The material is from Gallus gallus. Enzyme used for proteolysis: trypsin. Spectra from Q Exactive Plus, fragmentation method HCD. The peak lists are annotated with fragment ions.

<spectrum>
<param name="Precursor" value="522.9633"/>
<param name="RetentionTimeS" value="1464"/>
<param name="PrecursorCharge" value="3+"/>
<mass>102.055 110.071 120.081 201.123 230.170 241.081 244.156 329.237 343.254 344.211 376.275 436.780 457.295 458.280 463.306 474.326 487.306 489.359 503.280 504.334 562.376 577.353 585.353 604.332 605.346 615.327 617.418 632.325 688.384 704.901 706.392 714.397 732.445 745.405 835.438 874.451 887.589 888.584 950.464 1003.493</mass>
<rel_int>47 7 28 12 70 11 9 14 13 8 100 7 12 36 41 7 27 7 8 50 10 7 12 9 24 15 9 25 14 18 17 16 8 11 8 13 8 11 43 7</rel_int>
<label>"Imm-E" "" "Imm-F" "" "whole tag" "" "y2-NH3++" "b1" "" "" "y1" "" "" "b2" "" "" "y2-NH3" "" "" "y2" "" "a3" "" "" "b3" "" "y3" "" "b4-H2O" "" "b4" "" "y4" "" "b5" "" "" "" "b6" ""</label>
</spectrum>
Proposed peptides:
  (tmt)-VEFTEDLQK(tmt), 0.99
PTMs: a TMT 6/10/11-plex tag on the N-terminus and a TMT 6/10/11-plex tag on K9
Chemical formula: C65[13C]8H117N13[15N]2O22
Monoisotopic mass: 1565.8707 Da
Mass error: -1.7 ppm
Explained intensity: 64%
Cleavages seen: 8 of 8
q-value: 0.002
Protein match: Protein phosphatase 1 regulatory subunit 19 (URI1, A0A8V0ZSX9)
Position in protein: 127-135
Taxon: Gallus gallus
Measured neutral mass: 1565.868 Da